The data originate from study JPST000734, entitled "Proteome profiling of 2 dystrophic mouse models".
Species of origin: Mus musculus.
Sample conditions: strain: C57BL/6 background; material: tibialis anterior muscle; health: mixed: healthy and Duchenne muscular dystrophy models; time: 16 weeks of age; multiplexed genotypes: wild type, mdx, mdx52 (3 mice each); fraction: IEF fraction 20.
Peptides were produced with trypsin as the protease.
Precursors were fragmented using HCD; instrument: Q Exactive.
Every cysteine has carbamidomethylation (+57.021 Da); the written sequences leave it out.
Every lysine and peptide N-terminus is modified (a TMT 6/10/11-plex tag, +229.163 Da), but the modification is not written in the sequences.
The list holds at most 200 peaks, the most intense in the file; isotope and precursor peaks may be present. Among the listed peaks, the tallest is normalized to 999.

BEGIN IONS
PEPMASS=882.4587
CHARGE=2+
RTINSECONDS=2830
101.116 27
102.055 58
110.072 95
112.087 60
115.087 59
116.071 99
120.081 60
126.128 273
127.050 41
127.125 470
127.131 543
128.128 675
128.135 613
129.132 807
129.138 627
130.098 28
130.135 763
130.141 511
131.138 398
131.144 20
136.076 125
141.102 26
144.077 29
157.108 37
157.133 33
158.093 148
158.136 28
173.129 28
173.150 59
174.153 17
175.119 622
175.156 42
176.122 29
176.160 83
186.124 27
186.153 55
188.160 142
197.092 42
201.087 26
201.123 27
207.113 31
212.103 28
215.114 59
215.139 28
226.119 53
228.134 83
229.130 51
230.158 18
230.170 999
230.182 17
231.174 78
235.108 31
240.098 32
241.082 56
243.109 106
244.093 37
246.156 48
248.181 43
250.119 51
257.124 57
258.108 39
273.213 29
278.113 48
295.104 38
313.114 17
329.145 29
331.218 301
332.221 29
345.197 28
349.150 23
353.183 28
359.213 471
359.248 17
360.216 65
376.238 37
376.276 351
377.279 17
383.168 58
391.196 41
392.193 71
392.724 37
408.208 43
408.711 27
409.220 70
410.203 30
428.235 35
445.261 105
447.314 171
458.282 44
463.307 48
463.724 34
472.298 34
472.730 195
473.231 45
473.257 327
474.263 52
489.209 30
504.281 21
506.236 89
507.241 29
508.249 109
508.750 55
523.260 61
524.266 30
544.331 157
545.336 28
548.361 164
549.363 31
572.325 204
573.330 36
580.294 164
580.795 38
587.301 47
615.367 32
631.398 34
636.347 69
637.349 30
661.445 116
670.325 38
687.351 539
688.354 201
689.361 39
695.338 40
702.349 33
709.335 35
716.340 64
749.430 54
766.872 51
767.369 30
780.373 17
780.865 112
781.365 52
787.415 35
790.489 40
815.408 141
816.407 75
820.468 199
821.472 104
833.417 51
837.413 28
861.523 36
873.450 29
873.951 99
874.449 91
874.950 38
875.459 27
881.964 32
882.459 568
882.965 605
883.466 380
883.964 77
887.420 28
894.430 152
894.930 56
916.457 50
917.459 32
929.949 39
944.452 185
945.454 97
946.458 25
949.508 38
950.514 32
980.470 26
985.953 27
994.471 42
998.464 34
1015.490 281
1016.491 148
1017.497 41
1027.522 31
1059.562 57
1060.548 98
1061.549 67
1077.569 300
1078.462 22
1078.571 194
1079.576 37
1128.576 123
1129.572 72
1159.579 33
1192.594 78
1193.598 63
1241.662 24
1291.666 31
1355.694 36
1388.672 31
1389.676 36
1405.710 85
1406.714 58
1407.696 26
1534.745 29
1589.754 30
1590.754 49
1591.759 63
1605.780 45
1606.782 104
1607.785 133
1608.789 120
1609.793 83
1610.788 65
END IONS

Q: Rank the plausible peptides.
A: ENVDQEALLNYAR
Match probability: 0.99

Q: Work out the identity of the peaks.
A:
102.055: imm. E
112.087: imm. R-17
126.128: reporter ion
127.125: reporter ion
127.131: reporter ion
128.128: reporter ion
128.135: reporter ion
129.132: reporter ion
129.138: reporter ion
130.135: reporter ion
130.141: reporter ion
131.138: reporter ion
131.144: reporter ion
136.076: imm. Y
157.108: y1-18
158.093: y1-17
175.119: y1
176.122: y1+i
201.087: int EA
207.113: int YA-28
228.134: int LN
229.130: y2-17
230.170: intact tag
231.174: intact tag+i
235.108: int YA
240.098: int QE-18
244.093: int DQ
246.156: y2
250.119: int NY-28
258.108: int QE
278.113: int NY
329.145: int NVD
331.218: a1
332.221: a1+i
349.150: int NYA
359.213: b1
360.216: b1+i
391.196: int LNY
392.193: y3-17
409.220: y3
445.261: a2
473.257: b2
474.263: b2+i
504.281: int LLNY
506.236: y4-17
507.241: y4-17+i
523.260: y4
524.266: y4+i
544.331: a3
545.336: a3+i
572.325: b3
573.330: b3+i
636.347: y5
637.349: y5+i
670.325: b4-17
687.351: b4
688.354: b4+i
689.361: b4+2i
749.430: y6
787.415: a5
815.408: b5
816.407: b5+i
820.468: y7
821.472: y7+i
873.450: prec-18^2
873.951: prec-17^2
874.449: prec-17^2+i
874.950: prec-17^2+2i
875.459: prec-17^2+3i
882.459: prec^2
882.965: prec^2+i
883.466: prec^2+2i
883.964: prec^2+3i
916.457: a6
917.459: a6+i
944.452: b6
945.454: b6+i
946.458: b6+2i
949.508: y8
950.514: y8+i
998.464: b7-17
1015.490: b7
1016.491: b7+i
1017.497: b7+2i
1059.562: y9-18
1060.548: y9-17
1061.549: y9-17+i
1077.569: y9
1078.571: y9+i
1079.576: y9+2i
1128.576: b8
1129.572: b8+i
1192.594: y10
1193.598: y10+i
1241.662: b9
1291.666: y11
1355.694: b10
1388.672: y12-17
1389.676: y12-17+i
1405.710: y12
1406.714: y12+i

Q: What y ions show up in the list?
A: y1, y2, y3, y4, y5, y6, y7, y8, y9, y10, y11 and y12.

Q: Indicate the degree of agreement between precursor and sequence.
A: Compared with the calculated m/z (882.4599), the error amounts to -1.4 ppm.

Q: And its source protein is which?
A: [F-actin]-monooxygenase MICAL3 (Mical3, Q8CJ19), residues 328 to 340.